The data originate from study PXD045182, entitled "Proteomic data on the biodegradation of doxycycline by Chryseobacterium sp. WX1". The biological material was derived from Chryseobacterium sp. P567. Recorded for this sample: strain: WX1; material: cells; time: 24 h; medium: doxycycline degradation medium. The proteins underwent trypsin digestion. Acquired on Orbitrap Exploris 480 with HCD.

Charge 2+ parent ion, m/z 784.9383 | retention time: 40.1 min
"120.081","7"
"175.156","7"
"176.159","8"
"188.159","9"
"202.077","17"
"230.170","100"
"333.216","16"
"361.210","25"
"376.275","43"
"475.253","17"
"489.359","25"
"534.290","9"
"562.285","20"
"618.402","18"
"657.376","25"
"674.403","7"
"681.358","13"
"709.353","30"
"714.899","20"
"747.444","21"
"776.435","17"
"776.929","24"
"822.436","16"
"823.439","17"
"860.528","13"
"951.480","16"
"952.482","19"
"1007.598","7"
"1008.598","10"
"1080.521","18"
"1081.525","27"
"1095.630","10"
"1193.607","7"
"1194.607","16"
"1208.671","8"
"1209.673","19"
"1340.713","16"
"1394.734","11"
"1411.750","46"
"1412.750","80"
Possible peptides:
  (tmt)-MNSFIEELK(tmt), probability 0.99
Cleavages seen: 8 of 8
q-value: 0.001
Fragment ions: 376.28 [y1 +K(tmt)] | 489.36 [y2 +L] | 618.40 [y3 +E] | 747.44 [y4 +E] | 860.53 [y5 +I] | 1007.60 [y6 +F] | 1208.67 [y8 +NS] | 361.21 [b1 +(tmt)-M] | 475.25 [b2 +N] | 562.29 [b3 +S] | 709.35 [b4 +F] | 822.44 [b5 +I] | 951.48 [b6 +E] | 1080.52 [b7 +E] | 1193.61 [b8 +L] | 333.22 [a1] | 534.29 [a3] | 681.36 [a4] | 776.44 [precursor-NH3²⁺] | 120.08 [immonium F] | 230.17 [intact tag] | 952.48 [b6 iso1]